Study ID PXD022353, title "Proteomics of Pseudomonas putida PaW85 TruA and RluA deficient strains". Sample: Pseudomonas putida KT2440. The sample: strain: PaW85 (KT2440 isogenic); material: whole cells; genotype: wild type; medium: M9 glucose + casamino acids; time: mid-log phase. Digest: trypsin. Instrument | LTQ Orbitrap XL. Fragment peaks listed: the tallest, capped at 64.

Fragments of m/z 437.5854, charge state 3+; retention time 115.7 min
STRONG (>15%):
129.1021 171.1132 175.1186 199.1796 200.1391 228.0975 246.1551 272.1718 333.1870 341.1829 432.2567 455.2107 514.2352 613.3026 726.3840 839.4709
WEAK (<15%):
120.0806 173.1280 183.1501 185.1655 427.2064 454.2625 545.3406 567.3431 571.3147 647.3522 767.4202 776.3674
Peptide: LGTSLLIVSHDR
Confidence: confident
Intensity explained: 45%; Bond coverage: 7 of 11; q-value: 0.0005; Species: Pseudomonas putida
Peak annotations: 171.11: b2 | 175.12: y1 | 341.18: b4-H2O | 427.21: y3 | 454.26: b5-H2O | 514.24: y4 | 567.34: b6-H2O | 613.30: y5 | 726.38: y6 | 839.47: y7